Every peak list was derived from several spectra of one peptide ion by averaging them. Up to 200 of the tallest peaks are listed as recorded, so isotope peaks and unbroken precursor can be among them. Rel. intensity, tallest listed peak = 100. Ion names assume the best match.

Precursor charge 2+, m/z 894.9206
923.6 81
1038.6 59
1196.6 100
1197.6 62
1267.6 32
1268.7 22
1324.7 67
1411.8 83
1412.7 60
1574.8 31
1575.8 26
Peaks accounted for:
923.6  y7
1038.6  y8 +D
1196.6  y10 +SA
1267.6  y11 +A
1324.7  y12 +G
1411.8  y13 +S
1574.8  y14 +Y
1197.6  y10 isotope
1268.7  y11 isotope
1412.7  y13 isotope
1575.8  y14 isotope
Top candidate: TLYSGASADTWAWGFR
Chance of being right: 0.90
Elemental formula: C83H113N21O24
Share of listed intensity explained: 100%

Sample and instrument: The sample analysed here came from Zea mays. Peptide fragmentation: HCD. MS2 resolution: low (0.5 m/z tolerance).